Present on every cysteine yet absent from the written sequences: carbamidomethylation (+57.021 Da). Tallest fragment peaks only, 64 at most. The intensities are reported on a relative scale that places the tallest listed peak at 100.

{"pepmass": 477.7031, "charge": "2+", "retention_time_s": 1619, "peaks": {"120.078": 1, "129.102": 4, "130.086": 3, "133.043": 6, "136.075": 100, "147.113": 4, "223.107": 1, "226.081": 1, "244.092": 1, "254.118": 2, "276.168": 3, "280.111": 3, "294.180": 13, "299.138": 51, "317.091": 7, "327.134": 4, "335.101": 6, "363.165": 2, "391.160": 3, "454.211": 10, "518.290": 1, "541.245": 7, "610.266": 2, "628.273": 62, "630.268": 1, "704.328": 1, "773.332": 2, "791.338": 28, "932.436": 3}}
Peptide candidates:
#1 YYSSCFK	99%
Mods: only the fixed ones; Chemical formula: C44H59N9O13S; Calculated mass: 953.3953 Da; Intensity explained: 94%; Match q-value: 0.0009; Protein match: Rhoptry-associated protein 1 (PF3D7_1410400, Q8ILZ1); Residues: 612-618; Residues the ladder does not order: none
Explained peaks:
120.078,F immonium
129.102,y1-H2O
130.086,y1-NH3
133.043,C(cam) immonium
136.075,Y immonium
147.113,y1
276.168,y2-H2O
294.180,y2
299.138,a2
317.091,internal-SSC-H2O
327.134,b2
335.101,internal-SSC
454.211,y3
541.245,y4
610.266,y5-H2O
628.273,y5
773.332,y6-H2O
791.338,y6

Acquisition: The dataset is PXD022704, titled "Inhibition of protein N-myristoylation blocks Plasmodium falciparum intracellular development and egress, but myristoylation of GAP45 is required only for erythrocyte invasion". Source species: Plasmodium falciparum 3D7. Experimental condition: strain: 3D7; material: schizont-stage parasites (saponin-lysed infected erythrocytes); treatment: vehicle (DMSO); time: 11 hours labelling, 34 to 45 hours post-invasion; medium: RPMI 1640 with Albumax II; extract: YnMyr-labelled proteins, neutravidin enriched. enzyme=trypsin. The experiment used Q Exactive as its mass spectrometer.